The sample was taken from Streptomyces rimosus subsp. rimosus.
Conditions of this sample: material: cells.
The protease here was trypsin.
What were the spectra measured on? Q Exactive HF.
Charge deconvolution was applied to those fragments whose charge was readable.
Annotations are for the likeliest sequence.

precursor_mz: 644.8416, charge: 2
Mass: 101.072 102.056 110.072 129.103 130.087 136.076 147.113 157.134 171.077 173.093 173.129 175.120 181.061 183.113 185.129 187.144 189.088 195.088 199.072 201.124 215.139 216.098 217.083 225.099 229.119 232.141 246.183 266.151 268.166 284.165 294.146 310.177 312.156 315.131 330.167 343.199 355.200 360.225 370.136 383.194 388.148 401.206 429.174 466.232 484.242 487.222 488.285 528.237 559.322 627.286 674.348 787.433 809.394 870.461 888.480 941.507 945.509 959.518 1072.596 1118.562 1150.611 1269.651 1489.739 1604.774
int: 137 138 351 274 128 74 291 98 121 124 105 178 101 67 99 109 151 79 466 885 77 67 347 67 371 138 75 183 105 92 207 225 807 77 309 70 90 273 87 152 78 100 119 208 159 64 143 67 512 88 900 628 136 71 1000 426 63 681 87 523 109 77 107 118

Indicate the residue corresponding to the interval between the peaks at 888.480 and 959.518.
The peaks are 71.038 apart, matching alanine (A) with residue mass 71.037.

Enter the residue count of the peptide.
The peptide has 12 residues.

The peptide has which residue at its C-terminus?
That is lysine (K).

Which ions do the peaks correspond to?
147.113 y1 +K; 246.183 y2 +V; 360.225 y3 +N; 488.285 y4 +Q; 559.322 y5 +A; 674.348 y6 +D; 787.433 y7 +L; 888.480 y8 +T; 959.518 y9 +A; 1072.596 y10 +L; 217.083 b2 +ES; 330.167 b3 +L; 401.206 b4 +A; 129.103 y1-18; 130.087 y1-17; 343.199 y3-17; 941.507 y9-18; 199.072 b2-18; 312.156 b3-18; 383.194 b4-18; 484.242 b5-18; 102.056 a1; 189.088 a2; 157.134 internal LA-28; 173.093 internal AT; 173.129 internal SL-28; 183.113 internal SL-18; 185.129 internal LA; 187.144 internal TL-28; 201.124 internal SL; 215.139 internal TL; 229.119 internal LD; 315.131 internal DAQ; 429.174 internal DAQN; 101.072 immonium Q

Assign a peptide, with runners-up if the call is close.
ESLATLDAQNVK [almost certain, 99%]

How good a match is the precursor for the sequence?
Calc. m/z 644.8408, error +1.2 ppm.